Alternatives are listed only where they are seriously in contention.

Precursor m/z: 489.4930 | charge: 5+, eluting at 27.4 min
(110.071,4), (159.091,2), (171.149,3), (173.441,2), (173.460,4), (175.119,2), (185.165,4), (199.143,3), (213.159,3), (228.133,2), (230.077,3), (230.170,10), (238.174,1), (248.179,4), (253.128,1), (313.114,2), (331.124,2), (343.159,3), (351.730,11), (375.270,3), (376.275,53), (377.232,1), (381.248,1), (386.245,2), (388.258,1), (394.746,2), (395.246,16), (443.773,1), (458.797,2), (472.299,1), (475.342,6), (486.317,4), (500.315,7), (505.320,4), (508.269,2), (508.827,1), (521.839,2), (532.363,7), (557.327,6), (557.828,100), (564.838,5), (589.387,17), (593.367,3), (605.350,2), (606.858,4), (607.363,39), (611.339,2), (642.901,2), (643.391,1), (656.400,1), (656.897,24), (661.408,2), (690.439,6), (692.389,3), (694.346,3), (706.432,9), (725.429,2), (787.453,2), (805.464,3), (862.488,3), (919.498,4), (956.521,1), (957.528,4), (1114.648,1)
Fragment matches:
ion	m/z
internal VV-CO	171.149
internal VI-CO	185.165
internal VV	199.143
internal VI	213.159
internal IN	228.133
internal ND	230.077
cleaved tag	230.170
y(2) 2+	238.174
internal NDT-H2O	313.114
internal NDT	331.124
internal IND	343.159
b(2) 2+	351.730
y(1)	376.275
b(3)-H2O 2+	386.245
b(3) 2+	395.246
b(4) 2+	443.773
y(2)	475.342
b(5) 2+	500.315
y(3)	532.363
y(9)-H2O 2+	557.327
b(6) 2+	557.828
y(4)	589.387
y(10)-H2O 2+	606.858
b(7) 2+	607.363
y(11)-H2O 2+	656.400
b(8) 2+	656.897
y(5)	690.439
b(9) 2+	706.432
y(6)-H2O	787.453
y(6)	805.464
y(15)-H2O 2+	862.488
y(7)	919.498
b(6)	1114.648
Possible peptides:
* (tmt)-K(tmt)DSPLDVVVINDTGGVK(tmt): 99%
Molecular formula: C100[13C]12H190N23[15N]3O33
Calculated mass: 2442.4302 Da
Error: -0.7 ppm
Share of listed intensity explained: 83%
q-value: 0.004
Observed mass: 2442.429 Da
Order taken from the database: K1-D2

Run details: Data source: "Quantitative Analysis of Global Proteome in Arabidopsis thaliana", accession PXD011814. This one is from Arabidopsis thaliana. Quantitative proteomics of Arabidopsis thaliana seedlings comparing the gr1 mutant with wild type. Samples were TMT 6-plex labelled, pooled and fractionated by high pH reverse-phase HPLC, so each run is one fraction of the mixed sample. Recorded for this sample: material: seedling. Digestion enzyme: trypsin. Acquired on Q Exactive with HCD.